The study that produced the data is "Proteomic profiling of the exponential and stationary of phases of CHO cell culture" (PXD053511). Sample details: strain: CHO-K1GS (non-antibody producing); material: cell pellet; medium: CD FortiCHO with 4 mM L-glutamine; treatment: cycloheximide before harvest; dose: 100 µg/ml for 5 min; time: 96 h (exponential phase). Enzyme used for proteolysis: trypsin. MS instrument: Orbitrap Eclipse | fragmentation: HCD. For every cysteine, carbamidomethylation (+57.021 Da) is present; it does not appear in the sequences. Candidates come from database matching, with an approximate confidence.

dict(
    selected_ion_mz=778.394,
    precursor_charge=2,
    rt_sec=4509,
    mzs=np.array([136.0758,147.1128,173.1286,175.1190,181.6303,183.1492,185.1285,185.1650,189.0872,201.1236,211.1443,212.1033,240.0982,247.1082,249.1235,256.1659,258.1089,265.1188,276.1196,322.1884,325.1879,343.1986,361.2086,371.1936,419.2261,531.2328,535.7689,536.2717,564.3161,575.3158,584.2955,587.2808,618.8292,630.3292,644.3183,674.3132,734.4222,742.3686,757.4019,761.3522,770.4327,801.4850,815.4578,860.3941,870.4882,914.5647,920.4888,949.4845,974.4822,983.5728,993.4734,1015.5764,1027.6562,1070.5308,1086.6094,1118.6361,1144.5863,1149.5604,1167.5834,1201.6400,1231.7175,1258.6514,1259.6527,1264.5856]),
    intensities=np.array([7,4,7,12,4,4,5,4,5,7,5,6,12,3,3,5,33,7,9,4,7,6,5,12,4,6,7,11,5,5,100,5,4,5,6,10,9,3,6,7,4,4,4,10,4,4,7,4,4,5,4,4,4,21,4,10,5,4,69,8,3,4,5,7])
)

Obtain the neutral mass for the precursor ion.
(m/z − 1.00728) × 2 = 1554.773 Da.

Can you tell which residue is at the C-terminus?
Arginine, written R.

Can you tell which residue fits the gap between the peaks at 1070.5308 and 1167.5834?
The distance between the peaks is 97.0526, which fits the residue mass of proline (P), 97.0528.

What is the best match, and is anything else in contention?
STSLPPLWSPEADR [0.99]

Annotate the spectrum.
173.13 [int(SL-CO)], 175.12 [y1+], 183.15 [int(LP-CO)], 189.09 [b2+], 201.12 [int(SL)], 211.14 [int(LP)], 258.11 [b3-H2O+], 276.12 [b3+], 371.19 [b4-H2O+], 535.77 [y9++], 584.30 [y10++], 587.28 [y5+], 674.31 [y6+], 860.39 [y7+], 1070.53 [y9+], 1167.58 [y10+]

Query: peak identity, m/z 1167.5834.
m/z 1167.5834, ion y10+, the last 10 residues (PPLWSPEADR), charge 1+.